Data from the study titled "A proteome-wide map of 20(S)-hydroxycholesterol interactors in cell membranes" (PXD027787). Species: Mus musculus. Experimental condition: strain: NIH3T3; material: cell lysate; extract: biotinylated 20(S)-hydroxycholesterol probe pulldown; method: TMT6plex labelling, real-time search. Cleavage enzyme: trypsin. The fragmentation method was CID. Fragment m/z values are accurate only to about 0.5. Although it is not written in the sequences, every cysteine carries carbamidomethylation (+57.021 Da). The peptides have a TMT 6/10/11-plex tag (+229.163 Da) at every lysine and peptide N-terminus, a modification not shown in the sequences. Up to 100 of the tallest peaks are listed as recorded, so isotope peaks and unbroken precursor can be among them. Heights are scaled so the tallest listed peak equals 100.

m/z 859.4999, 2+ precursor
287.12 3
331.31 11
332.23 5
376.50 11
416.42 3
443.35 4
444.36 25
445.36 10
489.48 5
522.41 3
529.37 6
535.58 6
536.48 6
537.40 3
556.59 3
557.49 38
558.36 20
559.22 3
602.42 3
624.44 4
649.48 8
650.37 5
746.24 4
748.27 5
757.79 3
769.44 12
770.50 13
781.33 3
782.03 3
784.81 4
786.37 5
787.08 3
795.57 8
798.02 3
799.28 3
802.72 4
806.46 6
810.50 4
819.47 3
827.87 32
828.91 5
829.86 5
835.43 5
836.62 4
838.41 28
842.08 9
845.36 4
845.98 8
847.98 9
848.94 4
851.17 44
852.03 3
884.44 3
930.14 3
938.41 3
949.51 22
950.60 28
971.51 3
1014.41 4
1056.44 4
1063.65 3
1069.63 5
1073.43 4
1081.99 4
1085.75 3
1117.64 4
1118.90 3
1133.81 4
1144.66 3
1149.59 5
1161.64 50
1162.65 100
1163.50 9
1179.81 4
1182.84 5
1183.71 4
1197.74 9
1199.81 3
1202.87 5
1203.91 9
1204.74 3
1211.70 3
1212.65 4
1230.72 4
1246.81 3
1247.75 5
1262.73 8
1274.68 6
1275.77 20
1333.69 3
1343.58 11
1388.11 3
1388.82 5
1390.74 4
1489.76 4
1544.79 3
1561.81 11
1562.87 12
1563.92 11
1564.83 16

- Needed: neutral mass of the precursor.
  M = (m/z − 1.00728) × 2 = 1716.985 Da.

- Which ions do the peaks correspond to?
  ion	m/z
y1	376.50
y2	536.48
y3	649.48
y5	835.43
y6	949.51
y8	1161.64
y9	1274.68
b1	331.31
b2	444.36
b3	557.49
b5	769.44
b8	1069.63
b9	1182.84
y8-NH3	1144.66
a2	416.42
a3	529.37
b2 iso1	445.36
b9 iso1	1183.71

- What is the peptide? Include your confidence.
  TLLPDNSVLCK
Estimated confidence: confident, 99%